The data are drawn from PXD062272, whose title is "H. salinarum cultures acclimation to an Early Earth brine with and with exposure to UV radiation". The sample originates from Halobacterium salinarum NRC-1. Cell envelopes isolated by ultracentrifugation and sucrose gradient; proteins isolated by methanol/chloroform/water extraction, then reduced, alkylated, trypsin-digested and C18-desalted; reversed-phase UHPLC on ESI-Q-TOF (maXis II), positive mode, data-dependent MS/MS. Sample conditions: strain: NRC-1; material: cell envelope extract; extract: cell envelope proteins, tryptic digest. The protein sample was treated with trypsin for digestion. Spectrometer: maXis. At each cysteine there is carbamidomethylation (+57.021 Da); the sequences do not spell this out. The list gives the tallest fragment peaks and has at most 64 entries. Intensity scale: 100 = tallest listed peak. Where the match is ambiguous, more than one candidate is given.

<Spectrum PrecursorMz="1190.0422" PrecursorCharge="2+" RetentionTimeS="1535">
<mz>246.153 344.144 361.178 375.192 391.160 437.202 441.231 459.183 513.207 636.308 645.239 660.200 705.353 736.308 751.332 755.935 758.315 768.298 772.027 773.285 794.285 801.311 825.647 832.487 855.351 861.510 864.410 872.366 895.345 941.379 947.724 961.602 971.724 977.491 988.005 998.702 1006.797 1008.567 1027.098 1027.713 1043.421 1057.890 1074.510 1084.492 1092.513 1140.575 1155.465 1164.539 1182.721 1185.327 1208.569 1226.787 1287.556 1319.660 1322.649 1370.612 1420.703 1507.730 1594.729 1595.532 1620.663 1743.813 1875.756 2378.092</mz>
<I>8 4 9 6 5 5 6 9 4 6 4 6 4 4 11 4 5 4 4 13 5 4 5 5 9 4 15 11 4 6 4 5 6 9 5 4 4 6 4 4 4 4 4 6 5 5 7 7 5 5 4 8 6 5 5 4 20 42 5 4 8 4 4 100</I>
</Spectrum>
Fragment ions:
1507.73,y13
1420.70,y12
864.41,y7
773.29,b7
751.33,y6
872.37,b8
977.49,y8
855.35,b8-17
361.18,y3
246.15,y2
636.31,y5
1287.56,b12
941.38,b9-18
1092.51,y9
1319.66,y11
391.16,internal DQF
1043.42,b10-17
645.24,b6
344.14,internal DDL
1743.81,b16
1074.51,y9-18
Best match: ADDLDDQVSTLNDLLDQFDAR
Reliability: 99%
Mods: none | Mass error: -7.4 ppm | Intensity explained: 39% | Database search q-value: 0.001 | Precursor neutral mass: 2378.070 Da